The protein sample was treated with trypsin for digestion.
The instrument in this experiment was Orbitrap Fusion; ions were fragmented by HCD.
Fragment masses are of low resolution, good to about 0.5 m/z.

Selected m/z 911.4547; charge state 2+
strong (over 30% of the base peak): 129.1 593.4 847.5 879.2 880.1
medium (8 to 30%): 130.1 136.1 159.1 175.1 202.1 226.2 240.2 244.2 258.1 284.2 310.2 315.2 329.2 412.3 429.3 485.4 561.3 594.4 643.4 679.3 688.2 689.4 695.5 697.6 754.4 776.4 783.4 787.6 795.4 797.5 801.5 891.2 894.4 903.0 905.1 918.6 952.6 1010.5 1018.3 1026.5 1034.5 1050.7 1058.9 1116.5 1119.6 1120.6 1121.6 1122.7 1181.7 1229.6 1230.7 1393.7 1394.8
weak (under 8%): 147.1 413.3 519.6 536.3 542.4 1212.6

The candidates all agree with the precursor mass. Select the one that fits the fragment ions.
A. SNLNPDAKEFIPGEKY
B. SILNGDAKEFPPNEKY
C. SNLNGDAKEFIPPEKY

Chosen: A (SNLNPDAKEFIPGEKY).

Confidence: 99%
Fragment annotation:
mz,ion
136.1,immonium Y
202.1,b2
310.2,y2
315.2,b3
412.3,b4-NH3
413.3,b4-NH3 13C
429.3,b4
485.4,b9²⁺
593.4,y5
594.4,y5 13C
689.4,y6-NH3
695.5,b7-NH3
697.6,y12²⁺
754.4,y13²⁺
1116.5,b10
1181.7,y10
1212.6,b11-NH3
1229.6,b11
1230.7,b11 13C
1393.7,y12
1394.8,y12 13C